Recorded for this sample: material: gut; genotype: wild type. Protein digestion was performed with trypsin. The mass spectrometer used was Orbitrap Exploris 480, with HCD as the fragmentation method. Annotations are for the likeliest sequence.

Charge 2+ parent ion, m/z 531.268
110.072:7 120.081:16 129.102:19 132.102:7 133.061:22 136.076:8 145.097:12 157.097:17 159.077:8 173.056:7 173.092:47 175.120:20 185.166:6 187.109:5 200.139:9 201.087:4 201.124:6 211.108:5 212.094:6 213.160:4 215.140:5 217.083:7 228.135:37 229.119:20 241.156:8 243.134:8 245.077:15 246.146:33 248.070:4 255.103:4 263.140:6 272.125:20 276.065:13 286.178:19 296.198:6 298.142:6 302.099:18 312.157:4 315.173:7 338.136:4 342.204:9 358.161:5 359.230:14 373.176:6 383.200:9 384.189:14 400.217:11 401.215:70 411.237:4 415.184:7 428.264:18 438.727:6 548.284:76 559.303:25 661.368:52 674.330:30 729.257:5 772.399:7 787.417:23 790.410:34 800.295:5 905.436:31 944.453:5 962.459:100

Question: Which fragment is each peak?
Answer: y1 175.120 | y3 401.215 | y4 548.284 | y5 661.368 | y6 790.410 | y7 905.436 | y8 962.459 | b2 157.097 | b3 272.125 | y3-H2O 383.200 | y3-NH3 384.189 | y6-H2O 772.399 | y8-H2O 944.453 | a2 129.102 | int GD 173.056 | int EL-CO 215.140 | int DE-CO 217.083 | int EL 243.134 | int DE 245.077 | int GDE 302.099 | int DEL 358.161 | int GDEL 415.184 | immonium F 120.081

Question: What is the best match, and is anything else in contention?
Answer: VGDELFPER (confident)